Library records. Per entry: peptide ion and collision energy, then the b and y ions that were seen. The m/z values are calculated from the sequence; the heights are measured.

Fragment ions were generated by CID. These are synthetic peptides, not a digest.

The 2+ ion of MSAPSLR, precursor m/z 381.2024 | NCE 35
175.119	22	y1+
219.080	372	b2+
236.648	55	y4++
272.166	667	y5++
288.203	24	y2+
290.117	212	b3+
315.682	13	y6++
375.235	57	y3+
387.170	2	b4+
472.288	999	y4+
474.202	12	b5+
543.325	836	y5+
587.286	9	b6+
630.357	732	y6+

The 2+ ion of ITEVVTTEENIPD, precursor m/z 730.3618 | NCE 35
215.139	13	b2+
231.098	343	y2+
344.182	69	y3+
443.250	79	b4+
458.225	29	y4+
542.318	185	b5+
587.267	353	y5+
643.366	264	b6+
716.310	378	y6+
744.414	48	b7+
817.357	113	y7+
873.456	140	b8+
918.405	212	y8+
1002.499	62	b9+
1017.474	59	y9+
1116.542	63	y10+
1229.626	999	b11+
1245.584	5	y11+

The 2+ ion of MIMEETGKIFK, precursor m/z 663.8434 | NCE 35
245.132	155	b2+
294.181	98	y2+
347.218	3	y6++
376.172	57	b3+
407.265	84	y3+
476.261	26	y8++
505.215	51	b4+
517.256	30	b9++
535.360	51	y4+
541.781	999	y9++
592.382	168	y5+
598.323	211	y10++
634.258	69	b5+
693.429	239	y6+
735.305	41	b6+
792.327	40	b7+
822.472	290	y7+
920.422	50	b8+
951.515	330	y8+
1033.506	123	b9+
1082.555	640	y9+
1180.574	187	b10+
1195.639	33	y10+

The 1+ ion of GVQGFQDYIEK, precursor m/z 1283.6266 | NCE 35
389.239	68	y3+
489.246	108	b5+
552.303	999	y4+
617.304	116	b6+
667.330	559	y5+
732.331	170	b7+
795.388	302	y6+
895.394	486	b8+
942.457	253	y7+
999.478	845	y8+
1008.479	584	b9+
1127.537	196	y9+
1137.521	460	b10+
1226.605	40	y10+

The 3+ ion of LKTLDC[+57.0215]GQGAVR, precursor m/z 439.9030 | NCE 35
172.121	4	b3++
173.116	19	y3++
175.119	86	y1+
201.627	41	y4++
242.186	260	b2+
265.656	26	y5++
274.187	102	y2+
286.176	22	b5++
294.167	61	y6++
343.234	70	b3+
345.224	110	y3+
366.191	127	b6++
374.182	188	y7++
394.702	95	b7++
402.246	999	y4+
431.695	757	y8++
456.318	181	b4+
458.731	363	b8++
487.242	70	b9++
488.237	67	y9++
522.761	39	b10++
530.305	324	y5+
538.761	569	y10++
571.345	158	b5+
572.295	62	b11++
587.326	177	y6+
602.809	66	y11++
731.376	51	b6+
747.357	12	y7+
788.397	75	b7+
862.384	28	y8+
916.456	19	b8+

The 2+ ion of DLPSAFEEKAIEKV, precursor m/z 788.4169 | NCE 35
229.118	2	b2+
246.181	17	y2+
326.171	3	b3+
375.224	31	y3+
413.203	3	b4+
473.266	3	y8++
484.240	11	b5+
488.308	19	y4+
544.767	2	b10++
546.800	3	y9++
559.345	38	y5+
582.319	20	y10++
601.309	6	b11++
625.835	14	y11++
631.309	27	b6+
665.830	123	b12++
674.361	999	y12++
687.440	44	y6+
729.877	25	b13++
730.903	332	y13++
760.351	19	b7+
816.483	42	y7+
889.394	19	b8+
945.525	56	y8+
1017.489	12	b9+
1088.526	39	b10+
1092.594	104	y9+
1163.631	28	y10+
1201.610	104	b11+
1250.663	28	y11+
1330.652	92	b12+
1347.715	48	y12+
1458.747	1	b13+

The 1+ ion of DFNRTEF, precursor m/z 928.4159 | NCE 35
263.103	1	b2+
295.129	1	y2+
377.146	4	b3+
396.177	1	y3+
533.247	65	b4+
552.278	17	y4+
634.294	27	b5+
666.321	78	y5+
763.337	199	b6+
813.389	999	y6+

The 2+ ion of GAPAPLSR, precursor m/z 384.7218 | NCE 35
129.066	8	b2+
175.119	1	y1+
226.119	5	b3+
236.648	1	y4++
262.151	1	y2+
272.166	1	y5++
297.156	36	b4+
320.692	999	y6++
356.211	2	y7++
394.208	1	b5+
472.288	57	y4+
507.293	4	b6+
543.325	9	y5+
594.325	1	b7+
640.378	38	y6+

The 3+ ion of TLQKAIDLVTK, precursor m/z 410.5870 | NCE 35
147.113	14	y1+
174.118	3	y3++
215.139	245	b2+
230.660	17	y4++
236.150	3	b4++
248.160	38	y2+
271.668	14	b5++
288.174	17	y5++
328.211	58	b6++
343.198	12	b3+
344.716	31	y6++
347.229	87	y3+
380.234	13	y7++
385.724	51	b7++
442.266	23	b8++
444.282	87	y8++
460.313	72	y4+
471.293	13	b4+
491.800	14	b9++
508.311	999	y9++
542.324	69	b10++
542.330	69	b5+
564.853	225	y10++
575.340	176	y5+
655.414	23	b6+
688.424	25	y6+
759.461	19	y7+
770.441	24	b7+
883.525	4	b8+
887.556	1	y8+
982.593	1	b9+

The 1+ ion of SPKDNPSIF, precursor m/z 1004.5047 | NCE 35
313.187	22	b3+
366.202	5	y3+
428.214	41	b4+
463.255	12	y4+
542.257	189	b5+
577.298	21	y5+
639.310	51	b6+
692.325	31	y6+
726.342	42	b7+
820.420	356	y7+
839.426	999	b8+
917.473	26	y8+